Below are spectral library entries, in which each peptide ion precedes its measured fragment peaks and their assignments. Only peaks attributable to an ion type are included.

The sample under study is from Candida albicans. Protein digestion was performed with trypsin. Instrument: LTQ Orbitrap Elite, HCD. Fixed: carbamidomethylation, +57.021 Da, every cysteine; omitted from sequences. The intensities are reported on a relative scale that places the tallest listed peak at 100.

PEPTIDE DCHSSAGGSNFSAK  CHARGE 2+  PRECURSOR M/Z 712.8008
110.072 | 100 (H immonium),
120.082 | 25 (F immonium),
129.103 | 43 (y1-H2O),
130.087 | 27 (y1-NH3),
147.113 | 30 (y1),
218.151 | 19 (y2),
305.184 | 29 (y3),
413.128 | 31 (b3),
500.158 | 22 (b4),
575.268 | 21 (y12++),
655.278 | 41 (y13++),
703.784 | 17 (p-H2O++),
767.372 | 16 (y8),
838.402 | 17 (y9),
925.435 | 41 (y10),
1012.482 | 53 (y11)
Reliability: 99%

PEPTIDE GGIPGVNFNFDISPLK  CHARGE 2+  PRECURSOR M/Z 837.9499
120.082 | 48 (F immonium),
127.088 | 11 (internal PG-CO),
129.103 | 33 (y1-H2O),
130.087 | 17 (y1-NH3),
147.114 | 46 (y1),
155.082 | 96 (internal PG),
173.129 | 10 (internal IS-CO),
183.114 | 9 (internal IS-H2O),
183.150 | 24 (internal IP-CO),
201.125 | 22 (internal IS),
211.145 | 20 (internal IP),
228.135 | 16 (b3),
254.151 | 42 (internal PGV),
260.199 | 14 (y2),
262.120 | 16 (internal NF),
298.141 | 11 (internal DIS-H2O),
316.153 | 13 (internal DIS),
357.251 | 74 (y3),
368.195 | 40 (internal PGVN),
444.284 | 56 (y4),
515.265 | 15 (internal PGVNF),
557.368 | 26 (y5),
672.398 | 16 (y6),
715.874 | 11 (y13-NH3++),
724.387 | 100 (y13++),
819.465 | 21 (y7),
933.512 | 34 (y8),
1080.578 | 26 (y9),
1194.622 | 49 (y10),
1350.709 | 27 (y12),
1447.768 | 31 (y13)
Reliability: 99%